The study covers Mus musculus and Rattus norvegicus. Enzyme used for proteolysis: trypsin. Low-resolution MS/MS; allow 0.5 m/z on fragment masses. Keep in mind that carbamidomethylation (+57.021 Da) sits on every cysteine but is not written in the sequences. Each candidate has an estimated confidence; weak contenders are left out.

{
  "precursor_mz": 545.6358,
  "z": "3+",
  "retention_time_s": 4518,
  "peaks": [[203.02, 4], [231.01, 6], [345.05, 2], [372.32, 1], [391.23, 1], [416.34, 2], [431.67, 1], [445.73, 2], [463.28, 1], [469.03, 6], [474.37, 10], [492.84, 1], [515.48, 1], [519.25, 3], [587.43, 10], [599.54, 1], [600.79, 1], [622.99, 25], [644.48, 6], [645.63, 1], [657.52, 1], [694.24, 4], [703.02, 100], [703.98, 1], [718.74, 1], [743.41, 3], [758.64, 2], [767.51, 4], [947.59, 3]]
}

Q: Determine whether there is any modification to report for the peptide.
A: The answer is no.

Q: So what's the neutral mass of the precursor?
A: 1633.886 Da, from (m/z − 1.00728) × 3.

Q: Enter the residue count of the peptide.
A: Length: 14 residues.

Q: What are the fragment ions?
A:
y3 +LKR 416.34
y5 +LD 644.48
y6 +V 743.41
y8 +GF 947.59
y8^2+ 474.37
y10^2+ +LL 587.43
y11^2+ +A 622.99
y12^2+ +C 703.02
y12^3+ 469.03
y13^2+ +E 767.51
b2 +TE 231.01
a2 203.02
y5 isotope 645.63

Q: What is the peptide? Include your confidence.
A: TECALLGFVLDLKR
Reliability: 99%
Also possible: none

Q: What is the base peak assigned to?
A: At m/z 703.02: y12^2+, corresponding to the last 12 residues (CALLGFVLDLKR), charge 2+.

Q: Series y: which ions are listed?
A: y3, y5, y6, y8, y10, y11, y12 and y13.

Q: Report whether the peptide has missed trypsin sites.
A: Yes; the enzyme missed 1, after K13.